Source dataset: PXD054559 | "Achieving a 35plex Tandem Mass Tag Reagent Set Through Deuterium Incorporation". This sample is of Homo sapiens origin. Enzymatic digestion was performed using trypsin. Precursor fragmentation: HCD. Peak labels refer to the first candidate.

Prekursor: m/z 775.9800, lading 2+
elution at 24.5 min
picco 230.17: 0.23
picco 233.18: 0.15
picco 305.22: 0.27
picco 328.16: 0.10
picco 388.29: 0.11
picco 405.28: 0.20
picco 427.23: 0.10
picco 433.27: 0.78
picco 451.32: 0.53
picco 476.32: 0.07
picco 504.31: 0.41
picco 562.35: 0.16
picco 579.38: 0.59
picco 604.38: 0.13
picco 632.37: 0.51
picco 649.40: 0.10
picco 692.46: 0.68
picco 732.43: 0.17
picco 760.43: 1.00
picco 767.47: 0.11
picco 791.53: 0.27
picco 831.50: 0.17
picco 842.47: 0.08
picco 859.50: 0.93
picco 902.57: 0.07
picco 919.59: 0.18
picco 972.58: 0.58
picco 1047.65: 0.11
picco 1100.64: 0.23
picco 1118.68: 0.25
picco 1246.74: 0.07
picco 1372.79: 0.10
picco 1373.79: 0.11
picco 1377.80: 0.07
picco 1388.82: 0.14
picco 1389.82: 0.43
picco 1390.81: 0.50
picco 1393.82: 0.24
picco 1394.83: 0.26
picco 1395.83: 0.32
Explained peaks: 760.43 = b4, 859.50 = b5, 433.27 = b1, 692.46 = y3, 579.38 = y2, 972.58 = b6, 451.32 = y1, 632.37 = b3, 504.31 = b2, 791.53 = y4, 305.22 = intact tag, 1118.68 = y7, 1100.64 = b7, 405.28 = a1, 919.59 = y5, 732.43 = a4, 831.50 = a5, 562.35 = y2-NH3, 604.38 = a3, 767.47 = p-NH3²⁺, 1047.65 = y6, 328.16 = int. AQQ, 427.23 = int. AQQV, 842.47 = b5-NH3, 476.32 = a2, 902.57 = y5-NH3
Interpretation: (tmtpro)-QAQQVIQK(tmtpro) (prob. 99%)
PTMs: a TMTpro tag on the N-terminus and a TMTpro tag on K8 | Molecular formula: C56[13C]14H121N15[15N]4O19 | Calculated monoisotopic mass: 1549.9437 Da | Precursor error: +1.1 ppm | Matched intensity: 75% | Protein's organism: Homo sapiens